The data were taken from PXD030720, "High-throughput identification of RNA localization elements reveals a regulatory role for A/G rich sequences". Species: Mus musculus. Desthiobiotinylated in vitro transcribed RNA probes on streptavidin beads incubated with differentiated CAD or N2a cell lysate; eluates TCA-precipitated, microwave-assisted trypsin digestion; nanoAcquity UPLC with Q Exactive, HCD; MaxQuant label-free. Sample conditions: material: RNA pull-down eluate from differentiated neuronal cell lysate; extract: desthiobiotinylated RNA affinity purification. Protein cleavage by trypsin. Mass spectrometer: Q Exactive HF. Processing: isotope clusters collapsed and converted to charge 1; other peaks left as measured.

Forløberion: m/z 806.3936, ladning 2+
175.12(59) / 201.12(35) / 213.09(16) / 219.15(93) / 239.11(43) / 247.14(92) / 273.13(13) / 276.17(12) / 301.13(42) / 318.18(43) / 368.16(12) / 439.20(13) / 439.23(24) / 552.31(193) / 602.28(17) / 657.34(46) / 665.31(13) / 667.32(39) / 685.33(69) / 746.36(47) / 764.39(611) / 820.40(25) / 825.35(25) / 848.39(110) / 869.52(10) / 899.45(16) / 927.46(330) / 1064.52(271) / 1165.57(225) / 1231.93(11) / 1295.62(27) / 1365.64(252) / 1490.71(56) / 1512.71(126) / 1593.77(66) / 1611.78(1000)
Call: VFAETHYPDIYTR
Conf.: secure, 99%
Precursor mass error: -0.2 ppm; Share of listed intensity explained: 92%; Bonds covered: 11 of 12; Observed mass: 1610.773 Da
Peaks accounted for: y1+ (175.12), int(PD) (213.09), a2+ (219.15), int(TH) (239.11), b2+ (247.14), int(HY-CO) (273.13), y2+ (276.17), int(HY) (301.13), b3+ (318.18), int(ETH) (368.16), int(AETH) (439.20), y3+ (439.23), y4+ (552.31), a6+ (657.34), b6-H2O+ (667.32), b6+ (685.33), y6+ (764.39), a7+ (820.40), b7+ (848.39), y7+ (927.46), y8+ (1064.52), y9+ (1165.57), y11+ (1365.64), y12+ (1512.71), p+ (1611.78)